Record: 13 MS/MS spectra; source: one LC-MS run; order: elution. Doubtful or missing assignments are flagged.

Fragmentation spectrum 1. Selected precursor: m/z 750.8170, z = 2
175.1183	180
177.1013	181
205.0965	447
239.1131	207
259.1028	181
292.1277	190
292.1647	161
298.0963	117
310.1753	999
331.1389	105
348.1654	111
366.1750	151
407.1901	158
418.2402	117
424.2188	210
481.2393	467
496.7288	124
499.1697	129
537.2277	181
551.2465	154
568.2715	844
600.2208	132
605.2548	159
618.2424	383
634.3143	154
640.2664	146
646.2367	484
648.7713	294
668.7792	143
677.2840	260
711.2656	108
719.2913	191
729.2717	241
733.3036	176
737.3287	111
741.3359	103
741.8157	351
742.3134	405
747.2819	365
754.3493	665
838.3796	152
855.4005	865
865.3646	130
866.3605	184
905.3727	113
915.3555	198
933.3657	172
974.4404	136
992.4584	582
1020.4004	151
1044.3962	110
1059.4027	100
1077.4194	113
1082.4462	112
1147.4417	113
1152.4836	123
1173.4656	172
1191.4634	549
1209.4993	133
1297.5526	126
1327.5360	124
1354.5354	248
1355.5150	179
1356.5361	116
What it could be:
#1 FGSGC[Carbamidomethyl]HTWSGNYK (0.75)
#2 something unlisted (0.25)
Peak assignments:
175.1183	180	unknown
177.1013	181	a2
205.0965	447	b2
239.1131	207	int(HT)
259.1028	181	int(SGN)
292.1277	190	b3
292.1647	161	y2-H2O
298.0963	117	int(C[Carbamidomethyl]H)
310.1753	999	y2
331.1389	105	b4-H2O
348.1654	111	unknown
366.1750	151	unknown
407.1901	158	y3-NH3
418.2402	117	unknown
424.2188	210	y3
481.2393	467	y4
496.7288	124	y8²⁺
499.1697	129	unknown
537.2277	181	unknown
551.2465	154	y5-NH3
568.2715	844	y5
600.2208	132	unknown
605.2548	159	y10²⁺
618.2424	383	a6
634.3143	154	unknown
640.2664	146	y11-NH3²⁺
646.2367	484	b6
648.7713	294	y11²⁺
668.7792	143	y12-NH3²⁺
677.2840	260	y12²⁺
711.2656	108	unknown
719.2913	191	a7
729.2717	241	b7-H2O
733.3036	176	unknown
737.3287	111	y6-NH3
741.3359	103	unknown
741.8157	351	precursor-H2O²⁺
742.3134	405	precursor-NH3²⁺
747.2819	365	b7
754.3493	665	y6
838.3796	152	y7-NH3
855.4005	865	y7
865.3646	130	unknown
866.3605	184	unknown
905.3727	113	a8
915.3555	198	b8-H2O
933.3657	172	b8
974.4404	136	y8-H2O
992.4584	582	y8
1020.4004	151	b9
1044.3962	110	unknown
1059.4027	100	b10-H2O
1077.4194	113	b10
1082.4462	112	unknown
1147.4417	113	unknown
1152.4836	123	y9
1173.4656	172	b11-H2O
1191.4634	549	b11
1209.4993	133	y10
1297.5526	126	unknown
1327.5360	124	unknown
1354.5354	248	b12
1355.5150	179	unknown
1356.5361	116	unknown

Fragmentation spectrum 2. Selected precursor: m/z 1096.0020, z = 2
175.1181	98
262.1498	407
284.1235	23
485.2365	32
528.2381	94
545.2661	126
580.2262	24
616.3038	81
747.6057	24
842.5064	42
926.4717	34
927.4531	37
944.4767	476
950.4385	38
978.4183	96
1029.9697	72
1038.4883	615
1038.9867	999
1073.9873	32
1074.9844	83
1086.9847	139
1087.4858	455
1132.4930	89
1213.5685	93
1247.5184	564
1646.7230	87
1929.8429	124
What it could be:
#1 DSLGANVGNNPGEQTVAPGESR + a sodium ion in place of a proton (+21.982 Da) (site open) (0.40)
#2 something unlisted (0.60)
Peak assignments:
175.1181	98	y1
262.1498	407	y2
284.1235	23	int(PGE)
485.2365	32	unknown
528.2381	94	y5-NH3
545.2661	126	y5
580.2262	24	b6
616.3038	81	y6
747.6057	24	unknown
842.5064	42	unknown
926.4717	34	y9-H2O
927.4531	37	unknown
944.4767	476	y9
950.4385	38	unknown
978.4183	96	unknown
1029.9697	72	unknown
1038.4883	615	unknown
1038.9867	999	unknown
1073.9873	32	unknown
1074.9844	83	unknown
1086.9847	139	precursor-H2O²⁺
1087.4858	455	precursor-NH3²⁺
1132.4930	89	unknown
1213.5685	93	unknown
1247.5184	564	b13
1646.7230	87	b17
1929.8429	124	b20

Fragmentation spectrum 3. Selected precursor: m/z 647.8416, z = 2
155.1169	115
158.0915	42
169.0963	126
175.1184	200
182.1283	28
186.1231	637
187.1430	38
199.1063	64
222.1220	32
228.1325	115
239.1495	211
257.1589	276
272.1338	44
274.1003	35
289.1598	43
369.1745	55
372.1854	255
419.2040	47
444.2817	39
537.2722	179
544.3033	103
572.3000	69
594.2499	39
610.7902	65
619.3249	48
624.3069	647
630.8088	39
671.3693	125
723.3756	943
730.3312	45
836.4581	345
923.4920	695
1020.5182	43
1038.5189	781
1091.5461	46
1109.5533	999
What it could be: unidentified

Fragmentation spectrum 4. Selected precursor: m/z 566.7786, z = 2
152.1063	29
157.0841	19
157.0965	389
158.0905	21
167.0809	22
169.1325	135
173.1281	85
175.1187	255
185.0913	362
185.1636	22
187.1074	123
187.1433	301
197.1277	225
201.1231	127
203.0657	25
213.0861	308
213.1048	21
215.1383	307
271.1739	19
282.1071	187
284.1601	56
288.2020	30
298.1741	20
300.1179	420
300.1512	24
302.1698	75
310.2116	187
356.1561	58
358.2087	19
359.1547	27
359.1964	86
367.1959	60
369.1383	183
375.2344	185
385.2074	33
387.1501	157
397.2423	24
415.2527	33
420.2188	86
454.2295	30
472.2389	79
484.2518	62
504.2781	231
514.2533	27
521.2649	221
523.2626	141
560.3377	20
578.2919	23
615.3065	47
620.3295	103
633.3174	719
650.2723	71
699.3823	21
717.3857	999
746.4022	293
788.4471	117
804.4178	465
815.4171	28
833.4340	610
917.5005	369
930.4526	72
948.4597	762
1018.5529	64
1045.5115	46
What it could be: unknown

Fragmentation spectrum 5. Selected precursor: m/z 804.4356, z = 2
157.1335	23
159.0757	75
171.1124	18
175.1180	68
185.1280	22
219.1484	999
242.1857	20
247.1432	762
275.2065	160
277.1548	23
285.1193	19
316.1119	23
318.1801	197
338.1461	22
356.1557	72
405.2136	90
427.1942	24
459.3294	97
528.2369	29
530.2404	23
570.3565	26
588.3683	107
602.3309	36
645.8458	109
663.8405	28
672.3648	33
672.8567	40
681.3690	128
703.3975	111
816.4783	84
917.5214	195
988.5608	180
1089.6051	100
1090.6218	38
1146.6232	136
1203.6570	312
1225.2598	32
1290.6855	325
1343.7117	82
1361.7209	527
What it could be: no confident match

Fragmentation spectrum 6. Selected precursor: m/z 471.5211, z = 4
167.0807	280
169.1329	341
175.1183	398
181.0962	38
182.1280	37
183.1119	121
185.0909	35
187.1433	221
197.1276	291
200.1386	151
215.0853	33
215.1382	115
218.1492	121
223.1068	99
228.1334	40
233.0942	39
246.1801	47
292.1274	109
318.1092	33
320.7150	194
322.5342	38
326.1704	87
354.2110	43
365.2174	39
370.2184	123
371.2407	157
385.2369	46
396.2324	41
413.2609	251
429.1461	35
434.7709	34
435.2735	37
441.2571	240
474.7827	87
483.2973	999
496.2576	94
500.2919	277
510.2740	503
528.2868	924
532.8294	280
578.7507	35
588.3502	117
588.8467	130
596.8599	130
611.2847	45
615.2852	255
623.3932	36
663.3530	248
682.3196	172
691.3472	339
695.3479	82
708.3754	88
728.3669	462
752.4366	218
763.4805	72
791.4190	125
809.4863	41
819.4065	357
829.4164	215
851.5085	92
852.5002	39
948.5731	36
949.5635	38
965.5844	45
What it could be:
#1 RVGGASYQVPVE[Methyl]IR[Methyl]PAR (0.30)
#2 something unlisted (0.70)
Peak assignments:
167.0807	280	unknown
169.1329	341	int(VP-CO)
175.1183	398	y1
181.0962	38	unknown
182.1280	37	unknown
183.1119	121	unknown
185.0909	35	unknown
187.1433	221	unknown
197.1276	291	int(VP)
200.1386	151	int(QV-CO)
215.0853	33	unknown
215.1382	115	unknown
218.1492	121	unknown
223.1068	99	unknown
228.1334	40	int(QV)
233.0942	39	unknown
246.1801	47	unknown
292.1274	109	int(YQ)
318.1092	33	unknown
320.7150	194	unknown
322.5342	38	y8³⁺
326.1704	87	unknown
354.2110	43	unknown
365.2174	39	unknown
370.2184	123	b4
371.2407	157	unknown
385.2369	46	y6²⁺
396.2324	41	unknown
413.2609	251	a5
429.1461	35	unknown
434.7709	34	y7²⁺
435.2735	37	y7²⁺ M+1
441.2571	240	b5
474.7827	87	y8-NH3²⁺
483.2973	999	y8²⁺
496.2576	94	unknown
500.2919	277	a6
510.2740	503	b6-H2O
528.2868	924	b6
532.8294	280	y9²⁺
578.7507	35	unknown
588.3502	117	y10-NH3²⁺
588.8467	130	y10-NH3²⁺ M+1
596.8599	130	y10²⁺
611.2847	45	unknown
615.2852	255	unknown
623.3932	36	unknown
663.3530	248	a7
682.3196	172	unknown
691.3472	339	b7
695.3479	82	unknown
708.3754	88	unknown
728.3669	462	unknown
752.4366	218	y6-NH3
763.4805	72	unknown
791.4190	125	unknown
809.4863	41	unknown
819.4065	357	b8
829.4164	215	unknown
851.5085	92	y7-NH3
852.5002	39	unknown
948.5731	36	unknown
949.5635	38	unknown
965.5844	45	y8

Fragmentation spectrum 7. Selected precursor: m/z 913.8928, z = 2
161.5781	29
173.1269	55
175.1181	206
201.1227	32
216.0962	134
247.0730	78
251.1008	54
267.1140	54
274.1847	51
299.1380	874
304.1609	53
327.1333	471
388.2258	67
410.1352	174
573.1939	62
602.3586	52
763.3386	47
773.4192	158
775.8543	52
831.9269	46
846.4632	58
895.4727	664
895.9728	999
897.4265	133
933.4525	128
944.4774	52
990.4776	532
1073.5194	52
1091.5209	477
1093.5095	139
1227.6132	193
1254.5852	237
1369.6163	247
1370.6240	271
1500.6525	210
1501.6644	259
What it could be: unassigned

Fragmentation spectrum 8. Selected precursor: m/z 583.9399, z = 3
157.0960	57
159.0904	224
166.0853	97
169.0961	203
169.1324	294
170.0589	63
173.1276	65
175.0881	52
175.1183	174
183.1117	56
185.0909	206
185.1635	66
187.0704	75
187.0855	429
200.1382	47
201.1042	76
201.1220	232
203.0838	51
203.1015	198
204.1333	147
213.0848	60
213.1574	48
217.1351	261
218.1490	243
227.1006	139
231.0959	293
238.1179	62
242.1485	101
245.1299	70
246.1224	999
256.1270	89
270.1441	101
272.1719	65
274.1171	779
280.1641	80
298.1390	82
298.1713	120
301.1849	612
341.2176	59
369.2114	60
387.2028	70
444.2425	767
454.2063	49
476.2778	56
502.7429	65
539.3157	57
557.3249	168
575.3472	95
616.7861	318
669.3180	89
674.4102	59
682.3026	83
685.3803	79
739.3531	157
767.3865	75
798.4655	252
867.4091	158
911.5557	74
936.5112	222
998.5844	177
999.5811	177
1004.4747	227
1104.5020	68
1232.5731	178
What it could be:
#1 SWLMPMHQTDSLPGK with a sodium ion in place of a proton (+21.982 Da) (unlocalised) (0.90)
Peak assignments:
157.0960	57	unknown
159.0904	224	immonium W
166.0853	97	unknown
169.0961	203	unknown
169.1324	294	unknown
170.0589	63	unknown
173.1276	65	unknown
175.0881	52	unknown
175.1183	174	unknown
183.1117	56	unknown
185.0909	206	unknown
185.1635	66	unknown
187.0704	75	unknown
187.0855	429	unknown
200.1382	47	unknown
201.1042	76	unknown
201.1220	232	unknown
203.0838	51	unknown
203.1015	198	unknown
204.1333	147	y2
213.0848	60	unknown
213.1574	48	unknown
217.1351	261	unknown
218.1490	243	unknown
227.1006	139	unknown
231.0959	293	unknown
238.1179	62	unknown
242.1485	101	y5-H2O²⁺
245.1299	70	unknown
246.1224	999	a2
256.1270	89	unknown
270.1441	101	unknown
272.1719	65	unknown
274.1171	779	b2
280.1641	80	unknown
298.1390	82	unknown
298.1713	120	unknown
301.1849	612	y3
341.2176	59	unknown
369.2114	60	unknown
387.2028	70	b3
444.2425	767	unknown
454.2063	49	unknown
476.2778	56	unknown
502.7429	65	y9²⁺
539.3157	57	unknown
557.3249	168	unknown
575.3472	95	unknown
616.7861	318	y11²⁺
669.3180	89	unknown
674.4102	59	unknown
682.3026	83	y12²⁺
685.3803	79	unknown
739.3531	157	y7
767.3865	75	unknown
798.4655	252	unknown
867.4091	158	y8
911.5557	74	unknown
936.5112	222	unknown
998.5844	177	unknown
999.5811	177	unknown
1004.4747	227	y9
1104.5020	68	unknown
1232.5731	178	y11

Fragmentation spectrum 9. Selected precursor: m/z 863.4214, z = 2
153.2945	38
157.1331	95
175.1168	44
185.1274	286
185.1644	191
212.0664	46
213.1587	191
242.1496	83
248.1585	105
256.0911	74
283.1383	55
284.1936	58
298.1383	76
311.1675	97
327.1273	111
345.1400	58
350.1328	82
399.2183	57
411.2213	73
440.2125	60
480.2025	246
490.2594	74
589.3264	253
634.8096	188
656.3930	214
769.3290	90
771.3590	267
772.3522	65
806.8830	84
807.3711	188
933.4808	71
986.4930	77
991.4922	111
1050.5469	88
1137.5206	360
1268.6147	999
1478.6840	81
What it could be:
#1 LAGSEPANFLDVGGGATK, carrying a sodium ion in place of a proton (+21.982 Da) at an undetermined site (0.40)
#2 something unlisted (0.60)
Peak assignments:
153.2945	38	unknown
157.1331	95	a2
175.1168	44	unknown
185.1274	286	b2
185.1644	191	unknown
212.0664	46	unknown
213.1587	191	unknown
242.1496	83	b3
248.1585	105	y2
256.0911	74	unknown
283.1383	55	int(PAN)
284.1936	58	unknown
298.1383	76	int(EPA)
311.1675	97	b4-H2O
327.1273	111	unknown
345.1400	58	int(AGSE)
350.1328	82	unknown
399.2183	57	unknown
411.2213	73	unknown
440.2125	60	b5-H2O
480.2025	246	unknown
490.2594	74	y6
589.3264	253	y7
634.8096	188	y13²⁺
656.3930	214	unknown
769.3290	90	unknown
771.3590	267	y16²⁺
772.3522	65	unknown
806.8830	84	y17²⁺
807.3711	188	unknown
933.4808	71	unknown
986.4930	77	y10
991.4922	111	unknown
1050.5469	88	unknown
1137.5206	360	b11
1268.6147	999	y13
1478.6840	81	b16

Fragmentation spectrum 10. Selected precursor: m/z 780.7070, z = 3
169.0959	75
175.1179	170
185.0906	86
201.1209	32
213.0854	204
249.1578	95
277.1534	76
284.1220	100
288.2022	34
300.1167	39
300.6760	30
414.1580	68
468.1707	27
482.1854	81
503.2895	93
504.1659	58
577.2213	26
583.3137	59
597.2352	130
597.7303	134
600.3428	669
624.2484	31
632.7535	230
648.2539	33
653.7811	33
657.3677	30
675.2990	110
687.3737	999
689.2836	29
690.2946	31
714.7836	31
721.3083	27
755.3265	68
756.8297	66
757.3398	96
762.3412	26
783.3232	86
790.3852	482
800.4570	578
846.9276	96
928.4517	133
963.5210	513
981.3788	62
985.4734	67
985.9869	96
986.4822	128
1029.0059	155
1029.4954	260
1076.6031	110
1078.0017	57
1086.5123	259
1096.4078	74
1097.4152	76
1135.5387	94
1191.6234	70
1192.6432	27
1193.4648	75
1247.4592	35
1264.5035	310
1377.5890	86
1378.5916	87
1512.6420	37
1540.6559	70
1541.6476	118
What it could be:
#1 APDSNYLPGPDDIYISPSQIR with a sodium ion in place of a proton (+21.982 Da); the site is not settled (0.90)
Peak assignments:
169.0959	75	b2
175.1179	170	y1
185.0906	86	int(SP)
201.1209	32	int(IS)
213.0854	204	int(PD)
249.1578	95	int(YL-CO)
277.1534	76	int(YL)
284.1220	100	b3
288.2022	34	y2
300.1167	39	int(PDS)
300.6760	30	y5²⁺
414.1580	68	int(PDSN)
468.1707	27	b5-NH3
482.1854	81	unknown
503.2895	93	y4
504.1659	58	int(PGPD[Cation:Na]D)
577.2213	26	int(PDSNY)
583.3137	59	y5-NH3
597.2352	130	unknown
597.7303	134	unknown
600.3428	669	y5
624.2484	31	unknown
632.7535	230	unknown
648.2539	33	b6
653.7811	33	unknown
657.3677	30	unknown
675.2990	110	unknown
687.3737	999	y6
689.2836	29	unknown
690.2946	31	unknown
714.7836	31	unknown
721.3083	27	unknown
755.3265	68	unknown
756.8297	66	unknown
757.3398	96	unknown
762.3412	26	unknown
783.3232	86	unknown
790.3852	482	y14²⁺
800.4570	578	y7
846.9276	96	y15²⁺
928.4517	133	y16²⁺
963.5210	513	y8
981.3788	62	unknown
985.4734	67	y17²⁺
985.9869	96	unknown
986.4822	128	unknown
1029.0059	155	y18²⁺
1029.4954	260	unknown
1076.6031	110	y9
1078.0017	57	y19-NH3²⁺
1086.5123	259	y19²⁺
1096.4078	74	unknown
1097.4152	76	unknown
1135.5387	94	unknown
1191.6234	70	y10
1192.6432	27	unknown
1193.4648	75	unknown
1247.4592	35	unknown
1264.5035	310	b12
1377.5890	86	b13
1378.5916	87	b13 M+1
1512.6420	37	unknown
1540.6559	70	b14
1541.6476	118	b14 M+1

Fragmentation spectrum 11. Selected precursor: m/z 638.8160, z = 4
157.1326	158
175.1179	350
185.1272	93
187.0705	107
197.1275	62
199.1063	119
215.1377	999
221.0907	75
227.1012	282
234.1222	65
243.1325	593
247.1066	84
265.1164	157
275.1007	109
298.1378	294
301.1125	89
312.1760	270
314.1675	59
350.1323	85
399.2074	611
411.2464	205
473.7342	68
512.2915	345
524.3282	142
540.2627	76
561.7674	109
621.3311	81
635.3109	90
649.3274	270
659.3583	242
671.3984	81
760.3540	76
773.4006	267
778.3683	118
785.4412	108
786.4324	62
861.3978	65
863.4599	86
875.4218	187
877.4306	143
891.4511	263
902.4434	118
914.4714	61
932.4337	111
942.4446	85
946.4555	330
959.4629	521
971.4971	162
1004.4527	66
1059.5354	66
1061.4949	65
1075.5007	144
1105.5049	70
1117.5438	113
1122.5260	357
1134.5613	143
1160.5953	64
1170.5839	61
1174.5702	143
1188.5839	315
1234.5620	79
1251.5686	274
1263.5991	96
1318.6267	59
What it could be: unassigned

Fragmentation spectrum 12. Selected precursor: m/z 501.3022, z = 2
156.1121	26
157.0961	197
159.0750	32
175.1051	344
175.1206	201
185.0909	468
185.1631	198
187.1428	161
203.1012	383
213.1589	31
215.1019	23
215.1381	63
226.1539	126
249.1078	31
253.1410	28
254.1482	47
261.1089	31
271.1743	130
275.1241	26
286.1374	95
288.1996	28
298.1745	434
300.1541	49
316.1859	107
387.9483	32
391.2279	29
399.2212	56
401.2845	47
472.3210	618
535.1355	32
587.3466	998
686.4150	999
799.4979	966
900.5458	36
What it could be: not identified

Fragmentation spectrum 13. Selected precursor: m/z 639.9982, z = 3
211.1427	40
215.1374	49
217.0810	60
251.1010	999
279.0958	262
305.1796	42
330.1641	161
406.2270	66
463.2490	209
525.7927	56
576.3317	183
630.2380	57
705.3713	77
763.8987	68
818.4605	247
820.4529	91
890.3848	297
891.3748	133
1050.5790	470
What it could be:
#1 DYLTDLFPILEIGTSAK + a sodium ion in place of a proton (+21.982 Da) (site open) (0.90)
Peak assignments:
211.1427	40	int(PI)
215.1374	49	int(LT)
217.0810	60	unknown
251.1010	999	a2
279.0958	262	b2
305.1796	42	y3
330.1641	161	unknown
406.2270	66	y4
463.2490	209	y5
525.7927	56	unknown
576.3317	183	y6
630.2380	57	b5
705.3713	77	y7
763.8987	68	y14²⁺
818.4605	247	y8
820.4529	91	y15²⁺
890.3848	297	b7
891.3748	133	unknown
1050.5790	470	unknown

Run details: Sample source (organism): Nitrospira marina Nb-295. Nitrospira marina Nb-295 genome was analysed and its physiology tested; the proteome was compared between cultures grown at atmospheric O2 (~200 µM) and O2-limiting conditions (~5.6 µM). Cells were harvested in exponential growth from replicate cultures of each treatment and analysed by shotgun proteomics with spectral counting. Sample details: strain: Nb-295; material: cells. The digesting enzyme was trypsin. The instrument used was Q Exactive.